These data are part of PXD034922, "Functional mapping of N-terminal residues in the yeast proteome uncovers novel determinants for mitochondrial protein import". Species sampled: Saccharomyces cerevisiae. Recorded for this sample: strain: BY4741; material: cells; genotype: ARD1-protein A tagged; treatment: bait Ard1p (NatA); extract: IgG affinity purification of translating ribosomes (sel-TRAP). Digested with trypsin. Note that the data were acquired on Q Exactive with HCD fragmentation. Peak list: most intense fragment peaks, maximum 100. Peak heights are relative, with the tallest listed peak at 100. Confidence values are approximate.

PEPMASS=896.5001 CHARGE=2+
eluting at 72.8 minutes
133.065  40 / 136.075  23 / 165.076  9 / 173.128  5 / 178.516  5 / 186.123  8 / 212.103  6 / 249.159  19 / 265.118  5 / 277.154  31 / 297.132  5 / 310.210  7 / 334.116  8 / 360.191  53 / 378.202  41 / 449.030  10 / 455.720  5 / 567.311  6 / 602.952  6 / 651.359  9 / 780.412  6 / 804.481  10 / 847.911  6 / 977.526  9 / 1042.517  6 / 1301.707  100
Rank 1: IYTLPNIEIQEAFLK
Reliability: 0.90
Alternative assignments: none in contention
PTMs: none | Theoretical neutral mass: 1790.9818 Da | Matched intensity: 69% | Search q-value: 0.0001 | Protein: SAGA complex/NuA4 acetyltransferase complex subunit TRA1 (TRA1, P38811) | Protein positions: 2970-2984 | Taxon: Saccharomyces cerevisiae | Stretches of unproven order: I1-Y2, P5-I7, E8-K15
Interpreted peaks:
977.53 → y8
1301.71 → y11
651.36 → y11^2+
277.15 → b2
378.20 → b3
360.19 → b3-18
249.16 → a2
212.10 → int. PN
265.12 → int. YT
567.31 → int. PNIEI
136.08 → imm(Y)